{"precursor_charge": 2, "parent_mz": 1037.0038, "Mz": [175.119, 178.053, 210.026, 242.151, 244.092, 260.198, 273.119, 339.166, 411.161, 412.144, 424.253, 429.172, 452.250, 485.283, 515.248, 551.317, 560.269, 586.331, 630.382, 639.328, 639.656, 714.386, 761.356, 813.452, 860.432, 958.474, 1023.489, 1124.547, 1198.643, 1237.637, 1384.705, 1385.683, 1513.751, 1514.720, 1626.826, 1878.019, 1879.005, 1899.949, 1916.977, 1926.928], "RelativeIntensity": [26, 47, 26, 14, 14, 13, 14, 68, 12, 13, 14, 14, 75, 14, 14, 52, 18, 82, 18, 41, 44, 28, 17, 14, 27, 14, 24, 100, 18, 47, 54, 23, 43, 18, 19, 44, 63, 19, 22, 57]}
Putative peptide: SSGSQLEFLTYDDQLELK
Assignment confidence: near certain
Close rivals: -
PTMs: none
Error: -0.9 ppm
Intensity explained: 35%
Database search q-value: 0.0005
Protein match: tRNA (uracil(54)-C(5))-methyltransferase (TRM2, P33753)
Protein positions: 249-266
Interpreted peaks: {"y2": 260.198, "GSQ internal": 273.119, "b5-H2O": 429.172, "b6": 560.269, "y5": 630.382, "y7": 860.432, "y8": 1023.489, "y9": 1124.547, "y10": 1237.637, "y11": 1384.705, "y12": 1513.751, "y13": 1626.826, "b17": 1926.928}

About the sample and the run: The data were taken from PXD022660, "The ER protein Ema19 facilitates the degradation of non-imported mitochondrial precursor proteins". The study's record names Chlamydomonas reinhardtii and Saccharomyces cerevisiae. Conditions of this sample: material: cell lysate; medium: full medium with 2% glucose; extract: GFP-Trap co-immunoprecipitation, on-bead tryptic digest. enzyme=trypsin. Tandem mass spectra were obtained on Q Exactive HF. Fragments with a clear isotope pattern were recalculated as singly charged ions.